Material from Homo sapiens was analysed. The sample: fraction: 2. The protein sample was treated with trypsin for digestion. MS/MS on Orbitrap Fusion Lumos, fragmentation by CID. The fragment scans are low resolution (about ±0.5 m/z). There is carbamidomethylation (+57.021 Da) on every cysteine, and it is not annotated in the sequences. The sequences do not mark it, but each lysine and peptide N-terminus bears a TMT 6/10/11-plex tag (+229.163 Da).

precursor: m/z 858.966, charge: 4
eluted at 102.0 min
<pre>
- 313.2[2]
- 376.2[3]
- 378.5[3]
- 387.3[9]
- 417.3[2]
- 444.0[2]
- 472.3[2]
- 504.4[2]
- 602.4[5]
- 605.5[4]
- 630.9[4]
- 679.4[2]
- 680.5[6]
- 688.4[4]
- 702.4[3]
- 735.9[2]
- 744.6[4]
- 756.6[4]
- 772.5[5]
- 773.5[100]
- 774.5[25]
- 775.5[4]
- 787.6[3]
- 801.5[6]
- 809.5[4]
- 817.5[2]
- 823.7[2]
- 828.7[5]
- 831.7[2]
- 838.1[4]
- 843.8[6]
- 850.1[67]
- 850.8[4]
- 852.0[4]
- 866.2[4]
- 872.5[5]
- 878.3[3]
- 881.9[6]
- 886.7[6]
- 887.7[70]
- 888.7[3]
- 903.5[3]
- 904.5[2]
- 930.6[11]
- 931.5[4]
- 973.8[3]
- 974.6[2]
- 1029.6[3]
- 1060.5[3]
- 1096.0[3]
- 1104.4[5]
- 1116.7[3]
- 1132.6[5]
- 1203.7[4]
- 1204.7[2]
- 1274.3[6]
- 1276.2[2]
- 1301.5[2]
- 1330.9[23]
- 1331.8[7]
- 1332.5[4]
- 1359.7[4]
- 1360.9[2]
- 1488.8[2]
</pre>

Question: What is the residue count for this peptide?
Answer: The peptide is 25 residues long.

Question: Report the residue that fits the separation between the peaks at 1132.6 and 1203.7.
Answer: With a residue mass of 71.0, alanine (A) matches the gap of 71.1.

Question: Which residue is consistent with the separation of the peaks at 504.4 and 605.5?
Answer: That is a gap of 101.1, so it matches threonine (T) (residue mass 101.0).

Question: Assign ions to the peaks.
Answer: y2 +QK = 504.4, y3 +T = 605.5, y5 +PA = 773.5, y5²⁺ = 387.3, y6 +I = 886.7, y10²⁺ = 787.6, b6 = 903.5, b8 +TQ = 1132.6, b9 +A = 1203.7, b11 +GV = 1359.7, b12 +E = 1488.8, b13²⁺ +E = 809.5, b14²⁺ +L = 866.2, b15²⁺ +E = 930.6, b19²⁺ = 1274.3, b20²⁺ +I = 1330.9, y5 13C = 774.5, b9 13C = 1204.7, b11 13C = 1360.9

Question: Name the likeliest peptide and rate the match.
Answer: NIADLM(+15.99)TQAGVEELESENKIPATQK
Posterior probability: 99%

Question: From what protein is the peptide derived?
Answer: Heat shock factor-binding protein 1 (HSBP1, O75506), residues 51 to 75.